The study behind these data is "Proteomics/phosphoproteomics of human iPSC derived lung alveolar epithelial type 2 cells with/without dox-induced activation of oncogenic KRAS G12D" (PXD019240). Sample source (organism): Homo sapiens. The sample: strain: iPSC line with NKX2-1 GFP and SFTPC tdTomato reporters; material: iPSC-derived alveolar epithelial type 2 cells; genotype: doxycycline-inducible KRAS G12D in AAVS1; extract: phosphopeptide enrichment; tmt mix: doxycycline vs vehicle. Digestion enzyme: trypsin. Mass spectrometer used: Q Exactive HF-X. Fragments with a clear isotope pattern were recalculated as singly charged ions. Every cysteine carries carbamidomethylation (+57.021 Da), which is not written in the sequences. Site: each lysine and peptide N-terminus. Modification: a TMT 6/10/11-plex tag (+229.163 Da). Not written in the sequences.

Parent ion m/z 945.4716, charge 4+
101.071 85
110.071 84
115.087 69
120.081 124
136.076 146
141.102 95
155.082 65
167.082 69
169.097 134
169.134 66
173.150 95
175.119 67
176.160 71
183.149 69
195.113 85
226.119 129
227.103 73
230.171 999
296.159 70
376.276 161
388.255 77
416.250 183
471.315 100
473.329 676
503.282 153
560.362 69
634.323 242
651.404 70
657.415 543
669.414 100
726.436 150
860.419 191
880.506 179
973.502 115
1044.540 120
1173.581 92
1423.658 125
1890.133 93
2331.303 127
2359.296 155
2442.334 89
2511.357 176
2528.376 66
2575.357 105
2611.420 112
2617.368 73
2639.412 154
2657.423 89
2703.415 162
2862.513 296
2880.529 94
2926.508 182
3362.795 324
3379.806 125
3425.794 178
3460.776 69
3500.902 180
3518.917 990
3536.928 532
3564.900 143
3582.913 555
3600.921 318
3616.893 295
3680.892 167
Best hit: WSMPELAEVEENKKM[Oxidation]S[Phospho]QPGS[Phospho]PSPK
Chance of being right: 0.99
PTMs: oxidation on M15, phosphorylation on S16 and phosphorylation on S20
Monoisotopic mass: 3777.8571 Da
Cleavages seen: 12 of 23
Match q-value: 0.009
Assigned peaks:
230.171	tag ion
473.329	y2
657.415	y4
634.323	b3
860.419	b5
416.250	b1
880.506	y7-H3PO4
2703.415	b17-H3PO4
376.276	y1
2359.296	b14
503.282	b2
726.436	y5-H3PO4
2331.303	a14
1044.540	b7
973.502	b6
2575.357	b16-H3PO4
1173.581	b8
2442.334	b15-CH4SO
101.071	Imm-Q
388.255	a1
560.362	y3